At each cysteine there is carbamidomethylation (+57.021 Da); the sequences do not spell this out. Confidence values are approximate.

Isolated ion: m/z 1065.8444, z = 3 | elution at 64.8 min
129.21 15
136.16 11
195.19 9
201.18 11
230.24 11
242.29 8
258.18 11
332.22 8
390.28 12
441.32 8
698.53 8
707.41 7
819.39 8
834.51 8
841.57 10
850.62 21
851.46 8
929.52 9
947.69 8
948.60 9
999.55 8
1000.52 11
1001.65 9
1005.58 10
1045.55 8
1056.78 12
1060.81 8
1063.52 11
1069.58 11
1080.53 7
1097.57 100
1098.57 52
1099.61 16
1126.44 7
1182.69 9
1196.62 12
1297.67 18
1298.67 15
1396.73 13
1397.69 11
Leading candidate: M[+15.9949]KETAESYLGSTVTNAVVTVPAYFNDSQR selected as M+1 (40%); M[+15.9949]KETAESYLGSTVTN[+0.9840]AVVTVPAYFNDSQR (40%); anything else (20%)
Observed mass: 3194.511 Da (M+1 peak)
Identified fragments (top candidate):
* 390.28 = y3
* 929.52 = y7
* 1000.52 = y8
* 1097.57 = y9
* 1196.62 = y10
* 1297.67 = y11
* 1396.73 = y12
* 1063.52 = y20(2+)
* 1069.58 = b9
* 1126.44 = b10
* 707.41 = b13(2+)
* 850.62 = b16(2+)
* 1080.53 = y9-NH3
* 258.18 = b2-H2O
* 136.16 = immonium Y
* 1098.57 = y9+i
* 1298.67 = y11+i
* 1397.69 = y12+i

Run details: The analysed material came from Exaiptasia diaphana. Conditions of this sample: material: host tissue fraction (symbionts removed). Protease used: trypsin. Fragment spectra were generated by HCD and measured on Orbitrap Fusion Lumos. Low-resolution MS/MS; allow 0.5 m/z on fragment masses.